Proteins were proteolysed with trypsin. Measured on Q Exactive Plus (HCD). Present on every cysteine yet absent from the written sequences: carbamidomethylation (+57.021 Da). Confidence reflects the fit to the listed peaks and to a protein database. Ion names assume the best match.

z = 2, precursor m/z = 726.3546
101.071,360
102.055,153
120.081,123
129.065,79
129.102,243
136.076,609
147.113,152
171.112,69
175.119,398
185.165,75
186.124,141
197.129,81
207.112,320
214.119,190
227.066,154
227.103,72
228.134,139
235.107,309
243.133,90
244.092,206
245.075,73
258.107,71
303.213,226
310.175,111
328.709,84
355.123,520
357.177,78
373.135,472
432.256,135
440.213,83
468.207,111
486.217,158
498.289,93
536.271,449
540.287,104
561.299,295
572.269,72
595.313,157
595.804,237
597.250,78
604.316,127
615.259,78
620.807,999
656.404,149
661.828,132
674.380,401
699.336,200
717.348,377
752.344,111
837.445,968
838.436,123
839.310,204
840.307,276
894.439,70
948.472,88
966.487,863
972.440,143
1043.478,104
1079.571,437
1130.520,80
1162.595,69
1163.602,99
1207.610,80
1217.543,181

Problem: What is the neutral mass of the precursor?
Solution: 1450.695 Da; that is (m/z − 1.00728) times 2.

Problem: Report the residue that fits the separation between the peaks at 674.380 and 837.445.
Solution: Gap 163.065: tyrosine (Y), residue mass 163.063.

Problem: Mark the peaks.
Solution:
- 175.119: y1
- 303.213: y2
- 432.256: y3
- 561.299: y4
- 674.380: y5
- 837.445: y6
- 966.487: y7
- 1079.571: y8
- 540.287: y8 2+
- 604.316: y9 2+
- 661.828: y10 2+
- 245.075: b2
- 373.135: b3
- 486.217: b4
- 615.259: b5
- 948.472: y7-H2O
- 595.313: y9-H2O 2+
- 595.804: y9-NH3 2+
- 227.066: b2-H2O
- 355.123: b3-H2O
- 468.207: b4-H2O
- 597.250: b5-H2O
- 102.055: a1
- 717.348: precursor-H2O 2+
- 243.133: int LE
- 244.092: int DQ
- 357.177: int DQL
- 101.071: immonium Q
- 136.076: immonium Y

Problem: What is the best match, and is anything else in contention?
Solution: EDQLEYLEEKR
Match probability: 99%

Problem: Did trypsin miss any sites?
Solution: 1 (after K10).

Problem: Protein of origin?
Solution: Histidine kinase/HSP90-like ATPase domain-containing protein (AXG93_900s1100, A0A176W231), residues 185 to 195; it is shared, with other genes numbering 1.

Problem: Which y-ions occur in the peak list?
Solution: y1, y2, y3, y4, y5, y6, y7, y8, y9 and y10.